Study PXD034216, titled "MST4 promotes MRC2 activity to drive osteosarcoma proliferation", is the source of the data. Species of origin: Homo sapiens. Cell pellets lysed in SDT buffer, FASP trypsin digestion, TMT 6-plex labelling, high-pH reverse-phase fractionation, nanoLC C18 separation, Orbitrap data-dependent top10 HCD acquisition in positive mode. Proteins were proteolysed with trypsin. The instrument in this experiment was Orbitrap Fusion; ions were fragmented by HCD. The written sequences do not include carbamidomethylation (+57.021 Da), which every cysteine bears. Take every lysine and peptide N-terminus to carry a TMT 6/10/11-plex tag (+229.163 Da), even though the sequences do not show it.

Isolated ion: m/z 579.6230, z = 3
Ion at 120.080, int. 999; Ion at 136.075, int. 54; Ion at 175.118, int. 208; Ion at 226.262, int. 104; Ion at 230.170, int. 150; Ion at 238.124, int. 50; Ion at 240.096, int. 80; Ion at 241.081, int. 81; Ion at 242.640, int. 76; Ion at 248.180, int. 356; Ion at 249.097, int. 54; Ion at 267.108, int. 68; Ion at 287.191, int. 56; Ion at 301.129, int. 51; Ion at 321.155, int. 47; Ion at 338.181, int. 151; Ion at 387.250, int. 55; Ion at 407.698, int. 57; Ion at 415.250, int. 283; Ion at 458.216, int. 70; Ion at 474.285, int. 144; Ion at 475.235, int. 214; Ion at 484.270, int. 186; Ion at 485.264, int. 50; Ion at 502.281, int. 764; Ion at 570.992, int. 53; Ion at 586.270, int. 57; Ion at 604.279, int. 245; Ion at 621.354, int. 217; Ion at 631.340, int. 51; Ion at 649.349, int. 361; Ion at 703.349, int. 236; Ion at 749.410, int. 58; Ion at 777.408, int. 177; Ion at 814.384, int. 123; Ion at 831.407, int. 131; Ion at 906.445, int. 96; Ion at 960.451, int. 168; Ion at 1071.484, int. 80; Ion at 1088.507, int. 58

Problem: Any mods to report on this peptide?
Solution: No, nothing to report.

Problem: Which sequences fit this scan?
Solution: GQSFQEQVEHYR, probability 99%

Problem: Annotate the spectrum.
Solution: 120.080 [imm(F)], 136.075 [imm(Y)], 175.118 [y1], 230.170 [intact tag], 238.124 [y3(2+)], 249.097 [int(EH-18)], 267.108 [int(EH)], 287.191 [b1], 301.129 [int(HY)], 321.155 [y2-17], 338.181 [y2], 387.250 [a2], 407.698 [y6-17(2+)], 415.250 [b2], 458.216 [y3-17], 474.285 [a3], 475.235 [y3], 484.270 [b3-18], 502.281 [b3], 586.270 [y4-18], 604.279 [y4], 621.354 [a4], 631.340 [b4-18], 649.349 [b4], 703.349 [y5], 749.410 [a5], 777.408 [b5], 814.384 [y6-17], 831.407 [y6], 906.445 [b6], 960.451 [y7], 1071.484 [y8-17], 1088.507 [y8]

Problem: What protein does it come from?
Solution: U2 snRNP-associated SURP motif-containing protein (U2SURP, O15042), residues 868 to 879.

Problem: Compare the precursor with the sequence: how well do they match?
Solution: -0.5 ppm, based on a calculated m/z of 579.6233.